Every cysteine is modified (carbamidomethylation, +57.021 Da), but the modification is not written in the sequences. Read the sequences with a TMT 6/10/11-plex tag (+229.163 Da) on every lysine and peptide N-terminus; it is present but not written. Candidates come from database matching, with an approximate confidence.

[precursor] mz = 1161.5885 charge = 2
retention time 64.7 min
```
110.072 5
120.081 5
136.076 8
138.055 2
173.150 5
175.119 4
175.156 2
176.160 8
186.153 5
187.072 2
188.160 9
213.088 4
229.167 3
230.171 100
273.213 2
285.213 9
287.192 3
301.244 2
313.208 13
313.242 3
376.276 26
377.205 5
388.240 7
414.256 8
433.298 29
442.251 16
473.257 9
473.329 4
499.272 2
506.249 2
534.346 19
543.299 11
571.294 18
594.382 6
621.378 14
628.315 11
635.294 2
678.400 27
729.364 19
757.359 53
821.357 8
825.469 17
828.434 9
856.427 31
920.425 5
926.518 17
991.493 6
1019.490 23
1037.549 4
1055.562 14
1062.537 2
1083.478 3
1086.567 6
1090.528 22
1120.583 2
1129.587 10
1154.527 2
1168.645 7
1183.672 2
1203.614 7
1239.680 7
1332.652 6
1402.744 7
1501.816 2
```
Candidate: M[+15.9949]EEGEVYAIETFGSTGK (0.99)
Precursor mass error: +5.2 ppm | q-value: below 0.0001 | Species: Mus musculus | Order taken from the database: G4-E5
Fragment annotation: Imm-F (120.081), Imm-Y (136.076), whole tag (230.171), y1 (376.276), b1 (377.205), y2 (433.298), b2-CH4SO (442.251), b2 (506.249), y3 (534.346), b3-CH4SO (571.294), y4 (621.378), b4-CH4SO (628.315), b3 (635.294), y5 (678.400), b5-CH4SO (757.359), b5 (821.357), y6 (825.469), b6-CH4SO (856.427), b6 (920.425), y7 (926.518), b7-CH4SO (1019.490), y8-H2O (1037.549), y8 (1055.562), b8-CH4SO (1090.528), prec-CH4SO²⁺ (1129.587), b8 (1154.527), y9 (1168.645), b9-CH4SO (1203.614), y10 (1239.680), b10-CH4SO (1332.652), y11 (1402.744), y12 (1501.816)

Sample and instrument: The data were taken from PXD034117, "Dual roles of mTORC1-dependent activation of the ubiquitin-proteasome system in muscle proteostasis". The sample under study is from Mus musculus. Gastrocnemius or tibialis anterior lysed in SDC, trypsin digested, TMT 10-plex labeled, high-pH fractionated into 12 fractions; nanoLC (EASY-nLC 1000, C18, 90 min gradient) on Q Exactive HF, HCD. Sample conditions: material: skeletal muscle. Proteins were digested with trypsin. Mass spectrometer: Q Exactive HF.